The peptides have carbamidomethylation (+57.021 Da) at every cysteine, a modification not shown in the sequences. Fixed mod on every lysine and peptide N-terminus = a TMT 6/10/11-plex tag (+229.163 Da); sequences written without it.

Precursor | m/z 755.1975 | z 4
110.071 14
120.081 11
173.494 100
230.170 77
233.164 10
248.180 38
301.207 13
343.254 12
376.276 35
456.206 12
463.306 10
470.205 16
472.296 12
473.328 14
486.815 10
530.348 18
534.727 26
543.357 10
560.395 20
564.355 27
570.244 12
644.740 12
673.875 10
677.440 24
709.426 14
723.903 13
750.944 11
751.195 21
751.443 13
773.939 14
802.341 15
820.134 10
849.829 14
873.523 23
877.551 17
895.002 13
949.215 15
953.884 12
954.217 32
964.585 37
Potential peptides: {"IEWSKNETVIEKPTDALK": "90%"}
PTMs: only the fixed ones; Formula: C126[13C]16H233N27[15N]4O39; Monoisotopic mass: 3016.7620 Da; Explained intensity: 30%; Bonds covered: 6 of 17; Observed mass: 3016.761 Da
Peak assignments: {"230.17": "tag ion", "376.28": "y1+", "873.52": "y6+", "751.20": "precursor-NH3++++ 13C", "560.40": "y3+", "751.44": "precursor-NH3++++ 13C2", "723.90": "b8++", "343.25": "b1+", "472.30": "b2+", "750.94": "precursor-NH3++++", "820.13": "b15+++"}

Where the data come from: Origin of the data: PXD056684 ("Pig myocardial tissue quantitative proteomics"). Material from Sus scrofa domesticus was analysed. Recorded for this sample: strain: Large White; material: myocardial tissue. Proteins were proteolysed with trypsin. Instrument: Orbitrap Fusion; fragmentation: HCD.